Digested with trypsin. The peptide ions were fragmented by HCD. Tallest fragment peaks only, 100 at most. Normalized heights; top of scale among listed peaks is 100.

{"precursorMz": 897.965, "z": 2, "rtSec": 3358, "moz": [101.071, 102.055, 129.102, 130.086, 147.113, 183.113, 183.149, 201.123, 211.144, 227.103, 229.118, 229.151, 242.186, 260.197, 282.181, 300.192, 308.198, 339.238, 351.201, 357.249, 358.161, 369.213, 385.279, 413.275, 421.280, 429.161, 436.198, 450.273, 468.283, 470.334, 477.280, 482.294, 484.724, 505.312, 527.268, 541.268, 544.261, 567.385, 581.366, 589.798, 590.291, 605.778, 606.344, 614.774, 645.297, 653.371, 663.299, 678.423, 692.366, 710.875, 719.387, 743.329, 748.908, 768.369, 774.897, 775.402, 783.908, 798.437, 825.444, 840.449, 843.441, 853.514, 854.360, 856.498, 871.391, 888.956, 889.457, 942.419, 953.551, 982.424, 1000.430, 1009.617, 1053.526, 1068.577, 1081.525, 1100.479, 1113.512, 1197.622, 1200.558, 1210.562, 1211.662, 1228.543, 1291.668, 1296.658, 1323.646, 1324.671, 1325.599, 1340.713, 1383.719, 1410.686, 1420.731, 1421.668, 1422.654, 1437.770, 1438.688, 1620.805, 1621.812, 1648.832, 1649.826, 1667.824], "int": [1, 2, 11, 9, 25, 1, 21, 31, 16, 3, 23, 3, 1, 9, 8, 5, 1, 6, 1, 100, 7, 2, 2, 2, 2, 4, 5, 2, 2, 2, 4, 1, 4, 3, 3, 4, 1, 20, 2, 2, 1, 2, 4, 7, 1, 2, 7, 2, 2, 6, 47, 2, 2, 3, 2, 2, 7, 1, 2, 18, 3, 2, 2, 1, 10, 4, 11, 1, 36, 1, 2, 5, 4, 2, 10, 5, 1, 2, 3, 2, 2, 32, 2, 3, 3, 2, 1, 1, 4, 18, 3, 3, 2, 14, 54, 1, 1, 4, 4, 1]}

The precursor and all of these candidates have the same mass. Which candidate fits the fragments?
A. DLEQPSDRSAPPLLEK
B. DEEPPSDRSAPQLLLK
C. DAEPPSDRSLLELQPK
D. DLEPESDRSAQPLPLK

D

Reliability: 0.99
Fragment ions: [(101.071, "Q immonium"), (102.055, "E immonium"), (129.102, "y1-18"), (130.086, "y1-17"), (147.113, "y1"), (183.149, "int. PL-28"), (201.123, "a2"), (211.144, "int. PL"), (227.103, "int. EP"), (229.118, "b2"), (242.186, "y2-18"), (260.197, "y2"), (308.198, "int. PLP"), (339.238, "y3-18"), (357.249, "y3"), (358.161, "b3"), (421.280, "int. PLPL"), (429.161, "int. PESD"), (470.334, "y4"), (505.312, "y9^2"), (567.385, "y5"), (606.344, "y11^2"), (614.774, "b11^2"), (663.299, "b12^2"), (678.423, "y6-17"), (710.875, "y13-17^2"), (719.387, "y13^2"), (768.369, "b14^2"), (774.897, "y14-18^2"), (775.402, "y14-17^2"), (783.908, "y14^2"), (840.449, "y15^2"), (853.514, "y8"), (888.956, "parent-18^2"), (889.457, "parent-17^2"), (942.419, "b8"), (1009.617, "y9"), (1100.479, "b10"), (1211.662, "y11"), (1228.543, "b11"), (1325.599, "b12"), (1340.713, "y12"), (1410.686, "a13"), (1420.731, "y13-17"), (1421.668, "b13-17"), (1437.770, "y13"), (1438.688, "b13"), (1648.832, "b15"), (1649.826, "b15 13C")]